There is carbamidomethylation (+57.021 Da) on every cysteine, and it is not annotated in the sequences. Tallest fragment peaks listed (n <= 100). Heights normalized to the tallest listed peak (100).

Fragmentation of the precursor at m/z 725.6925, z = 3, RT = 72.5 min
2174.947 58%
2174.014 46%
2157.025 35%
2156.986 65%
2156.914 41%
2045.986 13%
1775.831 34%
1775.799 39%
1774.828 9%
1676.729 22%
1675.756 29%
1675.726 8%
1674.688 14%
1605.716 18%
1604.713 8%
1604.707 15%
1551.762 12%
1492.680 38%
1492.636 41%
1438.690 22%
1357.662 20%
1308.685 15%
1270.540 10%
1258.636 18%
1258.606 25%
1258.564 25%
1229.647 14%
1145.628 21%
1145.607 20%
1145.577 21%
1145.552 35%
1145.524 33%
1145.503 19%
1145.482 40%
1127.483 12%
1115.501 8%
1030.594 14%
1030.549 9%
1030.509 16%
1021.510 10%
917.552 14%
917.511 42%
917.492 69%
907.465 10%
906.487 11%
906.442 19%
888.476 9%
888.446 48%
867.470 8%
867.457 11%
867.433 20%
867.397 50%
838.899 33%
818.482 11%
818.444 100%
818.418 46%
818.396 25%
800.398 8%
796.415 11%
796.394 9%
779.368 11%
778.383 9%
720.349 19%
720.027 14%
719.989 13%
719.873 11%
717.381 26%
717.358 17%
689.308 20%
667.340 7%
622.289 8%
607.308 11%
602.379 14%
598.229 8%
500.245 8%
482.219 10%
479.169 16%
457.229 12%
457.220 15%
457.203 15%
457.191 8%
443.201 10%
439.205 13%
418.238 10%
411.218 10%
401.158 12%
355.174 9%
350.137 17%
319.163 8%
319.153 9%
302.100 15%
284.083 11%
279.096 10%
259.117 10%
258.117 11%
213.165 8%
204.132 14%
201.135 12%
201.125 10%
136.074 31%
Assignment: QEAQPLEAYDIVTDLAVDGK
Match confidence: 90%
Chemical formula: C95H151N23O35; Precursor error: -8.6 ppm; Intensity explained: 21%; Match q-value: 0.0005; Stretches of unproven order: Q1-Q4, P5-L6, D14-V17, G19-K20
Fragment ions:
136.074,Y immonium
204.132,y2
319.163,y3
350.137,int AYD
457.203,b4
667.340,b6
717.381,y7
720.027,precursor-17(3+)
778.383,b7-18
779.368,b7-17
796.394,b7
818.418,y8
867.433,b8
917.492,y9
1030.594,y10
1127.483,b10-18
1145.503,b10
1145.607,y11
1258.606,b11
1308.685,y12
1357.662,b12

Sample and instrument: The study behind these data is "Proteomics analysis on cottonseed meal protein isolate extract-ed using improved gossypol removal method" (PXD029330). In terms of species, the sample is from Gossypium hirsutum. Sample details: material: cottonseed meal protein isolate; treatment: gossypol removal (phosphoric acid in ethanol). Proteins were proteolysed with trypsin. The instrument used was TripleTOF 6600.